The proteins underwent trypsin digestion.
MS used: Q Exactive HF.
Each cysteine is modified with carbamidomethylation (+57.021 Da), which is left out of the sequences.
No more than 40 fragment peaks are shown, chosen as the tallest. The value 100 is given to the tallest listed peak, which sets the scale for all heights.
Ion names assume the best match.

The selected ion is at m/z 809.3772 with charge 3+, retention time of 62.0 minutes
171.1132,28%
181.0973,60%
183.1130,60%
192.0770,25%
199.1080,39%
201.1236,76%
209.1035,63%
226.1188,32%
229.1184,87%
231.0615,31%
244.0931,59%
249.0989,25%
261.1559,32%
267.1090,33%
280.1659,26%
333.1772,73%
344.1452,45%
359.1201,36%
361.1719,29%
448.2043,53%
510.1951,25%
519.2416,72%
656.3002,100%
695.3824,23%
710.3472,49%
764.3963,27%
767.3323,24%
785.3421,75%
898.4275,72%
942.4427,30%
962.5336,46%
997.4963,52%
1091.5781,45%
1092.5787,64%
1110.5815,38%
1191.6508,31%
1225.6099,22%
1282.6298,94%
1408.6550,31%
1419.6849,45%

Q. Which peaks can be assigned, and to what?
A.
y6: 656.3002
y12: 1282.6298
b2: 229.1184
a2: 201.1236
y7: 785.3421
y3: 333.1772
y5: 519.2416
y8: 898.4275
y10-H2O: 1092.5787
internal HA: 209.1035
internal DQ: 244.0931
y4: 448.2043
y9: 997.4963
y13++: 710.3472
b3: 344.1452
y13: 1419.6849
y10: 1110.5815
internal DDQ: 359.1201
internal EH: 267.1090
internal DD: 231.0615
y17++: 942.4427
internal EH-H2O: 249.0989
y7-H2O: 767.3323
y11: 1225.6099

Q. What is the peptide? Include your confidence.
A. LDDQATAYEHGDIVIEHADGEK
Conf.: 99%

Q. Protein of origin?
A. Isoleucine--tRNA ligase (ileS, P41972), residues 864 to 885 (not unique: other genes encoding it, 1).